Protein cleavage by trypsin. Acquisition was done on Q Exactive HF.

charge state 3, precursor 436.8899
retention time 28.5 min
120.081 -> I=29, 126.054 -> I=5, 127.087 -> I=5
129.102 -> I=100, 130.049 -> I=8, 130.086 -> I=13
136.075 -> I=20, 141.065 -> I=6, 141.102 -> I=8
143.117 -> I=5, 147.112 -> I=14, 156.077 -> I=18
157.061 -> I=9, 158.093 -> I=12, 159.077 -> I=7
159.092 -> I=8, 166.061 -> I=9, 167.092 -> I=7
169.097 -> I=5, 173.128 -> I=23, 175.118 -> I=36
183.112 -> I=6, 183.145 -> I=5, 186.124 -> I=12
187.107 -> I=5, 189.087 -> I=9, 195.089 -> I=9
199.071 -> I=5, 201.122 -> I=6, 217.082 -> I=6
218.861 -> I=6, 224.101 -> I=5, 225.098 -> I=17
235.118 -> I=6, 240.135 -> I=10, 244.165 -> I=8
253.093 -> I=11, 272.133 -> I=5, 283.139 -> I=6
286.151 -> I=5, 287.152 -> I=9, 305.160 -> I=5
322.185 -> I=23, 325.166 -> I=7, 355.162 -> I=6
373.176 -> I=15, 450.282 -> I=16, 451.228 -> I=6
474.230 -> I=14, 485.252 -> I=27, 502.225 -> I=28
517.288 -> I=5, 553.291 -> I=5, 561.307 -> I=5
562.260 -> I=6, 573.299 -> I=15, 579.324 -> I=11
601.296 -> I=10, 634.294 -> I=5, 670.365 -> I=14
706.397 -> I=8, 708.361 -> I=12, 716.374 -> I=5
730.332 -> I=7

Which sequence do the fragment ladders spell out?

For precursor m/z 436.8899 and charge 3+: neutral mass 1307.648 Da.

Reading from the C-terminal end, the y series starts at water plus a proton (19.018):
y1 147.112: +128.094 = K
y3 450.282: +303.170 = possibly F + R
y4 579.324: +129.042 = E
y5 708.361: +129.037 = E
Remainder from the last y ion to MH+: 600.29 = an unresolved gap

The b ladder begins at 1.007 (a proton) and is read from the N-terminus:
b2 217.082: +216.075 = possibly C + L/I, or D + T, or E + S
b3 373.176: +156.094 = R
b4 502.225: +129.049 = E
b5 601.296: +99.071 = V
b6 730.332: +129.036 = E

That gives <216.075>REVEE<303.170>K; these steps do not settle the rest.

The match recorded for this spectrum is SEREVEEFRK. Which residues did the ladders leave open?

216.075 Da is SE, whose residues add up to 216.075.
303.170 Da is FR, whose residues add up to 303.170.
Whole peptide: calculated 1307.647 Da, measured 1307.648.

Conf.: firm
Labelled peaks: 120.081 [imm(F)], 129.102 [y1-H2O], 130.086 [y1-NH3], 147.112 [y1], 189.087 [a2], 199.071 [b2-H2O], 217.082 [b2], 373.176 [b3], 450.282 [y3], 474.230 [a4], 502.225 [b4], 561.307 [y4-H2O], 562.260 [EEFR internal], 573.299 [a5], 579.324 [y4], 601.296 [b5], 708.361 [y5], 730.332 [b6]